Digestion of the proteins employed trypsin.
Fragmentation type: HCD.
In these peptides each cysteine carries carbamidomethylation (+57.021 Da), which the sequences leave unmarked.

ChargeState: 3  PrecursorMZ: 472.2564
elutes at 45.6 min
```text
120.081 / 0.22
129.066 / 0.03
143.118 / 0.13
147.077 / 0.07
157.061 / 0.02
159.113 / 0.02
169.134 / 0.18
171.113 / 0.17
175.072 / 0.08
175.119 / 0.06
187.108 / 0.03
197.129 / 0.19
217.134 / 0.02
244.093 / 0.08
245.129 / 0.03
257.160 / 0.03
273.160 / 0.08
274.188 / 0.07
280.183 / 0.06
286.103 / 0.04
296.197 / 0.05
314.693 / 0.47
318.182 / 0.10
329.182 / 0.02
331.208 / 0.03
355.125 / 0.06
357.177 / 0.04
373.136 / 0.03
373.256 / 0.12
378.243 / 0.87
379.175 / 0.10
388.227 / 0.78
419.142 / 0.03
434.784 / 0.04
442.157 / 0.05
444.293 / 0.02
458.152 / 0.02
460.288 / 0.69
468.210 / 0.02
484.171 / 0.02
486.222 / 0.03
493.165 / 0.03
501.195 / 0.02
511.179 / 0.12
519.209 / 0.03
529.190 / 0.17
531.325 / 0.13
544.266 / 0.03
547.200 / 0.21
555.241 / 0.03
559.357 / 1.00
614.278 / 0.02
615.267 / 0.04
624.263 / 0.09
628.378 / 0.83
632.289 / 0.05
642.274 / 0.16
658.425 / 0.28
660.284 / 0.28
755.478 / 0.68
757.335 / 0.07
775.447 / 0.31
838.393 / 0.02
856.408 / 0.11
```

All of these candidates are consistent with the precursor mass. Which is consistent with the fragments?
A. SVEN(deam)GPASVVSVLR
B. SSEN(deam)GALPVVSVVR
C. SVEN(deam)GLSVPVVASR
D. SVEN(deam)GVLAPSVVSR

B = SSEN(deam)GALPVVSVVR.

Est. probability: 99%
Peaks accounted for: {"129.066": "internal GA", "147.077": "a2", "157.061": "b2-H2O", "159.113": "internal VS-CO", "169.134": "internal PV-CO", "175.072": "b2", "175.119": "y1", "187.108": "internal VS", "197.129": "internal PV", "244.093": "internal N(deam)GA", "257.160": "y2-NH3", "274.188": "y2", "280.183": "y5^2+", "286.103": "b3-H2O", "296.197": "internal PVV", "357.177": "internal N(deam)GAL", "373.136": "internal EN(deam)GA", "373.256": "y3", "378.243": "y7^2+", "419.142": "b4", "434.784": "y8^2+", "458.152": "b5-H2O", "460.288": "y4", "519.209": "a6", "529.190": "b6-H2O", "547.200": "b6", "559.357": "y5", "632.289": "a7", "642.274": "b7-H2O", "658.425": "y6", "660.284": "b7", "755.478": "y7", "757.335": "b8", "838.393": "b9-H2O", "856.408": "b9"}